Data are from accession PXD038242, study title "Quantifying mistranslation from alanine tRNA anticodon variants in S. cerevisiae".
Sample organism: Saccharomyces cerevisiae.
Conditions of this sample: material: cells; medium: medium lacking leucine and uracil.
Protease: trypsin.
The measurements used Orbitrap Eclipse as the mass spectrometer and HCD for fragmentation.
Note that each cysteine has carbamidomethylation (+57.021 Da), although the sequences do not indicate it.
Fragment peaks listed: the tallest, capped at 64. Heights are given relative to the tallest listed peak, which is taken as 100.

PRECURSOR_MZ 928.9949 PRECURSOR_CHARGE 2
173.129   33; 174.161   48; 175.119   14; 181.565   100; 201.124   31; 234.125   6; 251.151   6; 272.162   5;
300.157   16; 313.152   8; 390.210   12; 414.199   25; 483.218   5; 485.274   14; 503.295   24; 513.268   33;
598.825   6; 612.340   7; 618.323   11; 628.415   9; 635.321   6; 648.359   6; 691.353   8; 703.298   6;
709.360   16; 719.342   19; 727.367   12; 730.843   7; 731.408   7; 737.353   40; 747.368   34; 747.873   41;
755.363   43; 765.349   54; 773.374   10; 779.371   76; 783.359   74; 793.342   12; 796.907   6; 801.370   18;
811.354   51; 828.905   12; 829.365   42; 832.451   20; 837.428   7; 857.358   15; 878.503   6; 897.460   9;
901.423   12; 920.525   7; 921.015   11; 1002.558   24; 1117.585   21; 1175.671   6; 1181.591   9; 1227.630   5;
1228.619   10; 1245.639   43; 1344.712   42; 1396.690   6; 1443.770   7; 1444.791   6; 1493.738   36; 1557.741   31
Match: K[Acetyl]ENVVQDK[Acetyl]TIDINTR
Reliability: 0.90
Could also be: -
PTMs: acetylation on K1 and acetylation on K8
Formula: C78H133N23O29
Calculated mass: 1855.9640 Da
Mass error: +6.1 ppm
Share of listed intensity explained: 25%
Bond coverage: 12 of 14
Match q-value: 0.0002
Protein: rRNA biogenesis protein RRP5 (RRP5, Q05022)
Location: 1442-1456
Ion assignments:
y1 175.119
a2 272.162
b2 300.157
y3 390.210
b3 414.199
a4 485.274
y4 503.295
b4 513.268
b5 612.340
y5 618.323
y6 731.408
y7 832.451
y8 1002.558
y9 1117.585
y10-H2O 1227.630
y10-NH3 1228.619
y10 1245.639
y11 1344.712
y12 1443.770